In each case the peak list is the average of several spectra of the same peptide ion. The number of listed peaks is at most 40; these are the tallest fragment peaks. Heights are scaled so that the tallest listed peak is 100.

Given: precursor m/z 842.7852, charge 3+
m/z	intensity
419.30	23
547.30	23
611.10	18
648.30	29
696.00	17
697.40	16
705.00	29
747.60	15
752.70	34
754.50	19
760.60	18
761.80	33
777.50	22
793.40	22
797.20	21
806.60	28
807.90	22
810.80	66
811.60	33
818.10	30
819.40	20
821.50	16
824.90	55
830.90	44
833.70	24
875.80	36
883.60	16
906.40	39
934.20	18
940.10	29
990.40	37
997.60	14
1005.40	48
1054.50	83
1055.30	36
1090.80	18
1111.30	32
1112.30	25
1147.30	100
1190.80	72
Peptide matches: {"LRQELGIPEAISTLVEETQNASK": "99%"}
Modified residues: none
Molecular formula: C108H184N30O39
Monoisotopic mass: 2525.3337 Da
Cleavages seen: 11 of 22
Residues whose order the peaks leave open: L1-G6, I7-I11, S12-T13, N20-A21
Marked peaks: {"y(4)": 419.30, "y(5)": 547.30, "b(11)(2+)": 611.10, "y(6)": 648.30, "b(13)-H2O(2+)": 696.00, "b(6)": 697.40, "b(13)(2+)": 705.00, "b(14)(2+)": 761.80, "y(7)": 777.50, "b(7)-NH3": 793.40, "y(15)(2+) or b(15)(2+)": 810.80, "b(16)(2+)": 875.80, "y(8)": 906.40, "b(17)(2+)": 940.10, "b(18)(2+)": 990.40, "y(9)": 1005.40, "b(19)(2+)": 1054.50, "b(21)(2+)": 1147.30, "b(22)(2+)": 1190.80}

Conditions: Biological source: Schizosaccharomyces pombe. Spectra were acquired by CID fragmentation. Fragment masses are of low resolution, good to about 0.5 m/z.